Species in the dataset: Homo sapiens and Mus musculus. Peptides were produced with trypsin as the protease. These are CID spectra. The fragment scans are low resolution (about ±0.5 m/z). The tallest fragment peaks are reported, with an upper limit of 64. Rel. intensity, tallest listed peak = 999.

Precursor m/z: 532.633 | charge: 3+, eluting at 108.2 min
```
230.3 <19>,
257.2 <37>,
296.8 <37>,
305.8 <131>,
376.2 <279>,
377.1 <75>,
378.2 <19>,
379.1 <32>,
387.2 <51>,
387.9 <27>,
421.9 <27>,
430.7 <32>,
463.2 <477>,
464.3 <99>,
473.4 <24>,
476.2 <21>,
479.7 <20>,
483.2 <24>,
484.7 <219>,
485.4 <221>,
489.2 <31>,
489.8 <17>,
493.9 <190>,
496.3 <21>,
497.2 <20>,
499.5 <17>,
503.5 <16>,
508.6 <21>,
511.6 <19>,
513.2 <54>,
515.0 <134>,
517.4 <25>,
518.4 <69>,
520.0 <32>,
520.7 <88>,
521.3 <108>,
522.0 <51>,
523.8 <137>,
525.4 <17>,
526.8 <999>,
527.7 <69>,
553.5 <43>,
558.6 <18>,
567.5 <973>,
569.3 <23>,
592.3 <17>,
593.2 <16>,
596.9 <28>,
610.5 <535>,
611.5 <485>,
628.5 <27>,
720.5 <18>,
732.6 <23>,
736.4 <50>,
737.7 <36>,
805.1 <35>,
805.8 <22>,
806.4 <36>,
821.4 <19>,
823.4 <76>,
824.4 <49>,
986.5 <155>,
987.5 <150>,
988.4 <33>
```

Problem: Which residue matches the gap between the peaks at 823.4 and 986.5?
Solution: The gap comes to 163.1. The residue that fits is tyrosine (Y), residue mass 163.1.

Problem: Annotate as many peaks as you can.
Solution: 376.2 (y1 +K[TMT6plex]), 463.2 (y2 +S), 305.8 (y3^2 +F), 387.2 (y4^2 +Y), 430.7 (y5^2 +S), 610.5 (y8^2 +VPY), 736.4 (b4), 823.4 (b5 +S), 986.5 (b6 +Y), 493.9 (b6^2), 567.5 (b7^2 +F), 484.7 (b6-H2O^2), 526.8 (parent-H2O^3), 464.3 (y2 iso1), 824.4 (b5 iso1)

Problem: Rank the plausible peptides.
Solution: [TMT6plex]-FVPYSYFSK[TMT6plex] (prob. 0.99)

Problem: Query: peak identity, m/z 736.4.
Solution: m/z 736.4 represents b4, namely the first 4 residues (FVPY), charge 1+.

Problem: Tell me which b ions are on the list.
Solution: b4, b5, b6 and b7.

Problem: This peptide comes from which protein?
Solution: Oxysterol-binding protein 2 (Osbp2, Q5QNQ6, Mus musculus), residues 714 to 722.